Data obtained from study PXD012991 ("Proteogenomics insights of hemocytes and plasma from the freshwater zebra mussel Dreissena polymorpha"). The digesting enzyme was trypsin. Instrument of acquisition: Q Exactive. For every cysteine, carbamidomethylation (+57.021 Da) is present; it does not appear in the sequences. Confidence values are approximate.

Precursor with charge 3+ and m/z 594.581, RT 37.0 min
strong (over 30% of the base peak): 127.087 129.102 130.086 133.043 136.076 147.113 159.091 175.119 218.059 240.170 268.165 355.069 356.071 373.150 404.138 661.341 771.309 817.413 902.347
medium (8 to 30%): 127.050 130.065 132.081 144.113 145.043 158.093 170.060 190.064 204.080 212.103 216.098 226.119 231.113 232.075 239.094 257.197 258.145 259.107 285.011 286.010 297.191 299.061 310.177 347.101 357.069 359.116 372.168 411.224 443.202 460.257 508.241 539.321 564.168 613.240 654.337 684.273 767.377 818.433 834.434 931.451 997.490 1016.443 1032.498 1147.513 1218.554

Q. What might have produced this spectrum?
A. CGWCADTNYDKTYK
Confidence: 99%

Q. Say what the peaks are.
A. y1-H2O = 129.102 | y1-NH3 = 130.086 | a1 = 133.043 | imm. Y = 136.076 | y1 = 147.113 | imm. W = 159.091 | a2 = 190.064 | b2 = 218.059 | y2 = 310.177 | int CAD = 347.101 | b3 = 404.138 | y3 = 411.224 | y8-NH3(2+) = 508.241 | y4 = 539.321 | b4 = 564.168 | y6 = 817.413 | y7 = 931.451 | y8 = 1032.498 | y10 = 1218.554

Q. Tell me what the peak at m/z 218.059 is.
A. You are looking at b2 at m/z 218.059, which corresponds to the first 2 residues (CG), charge 1+.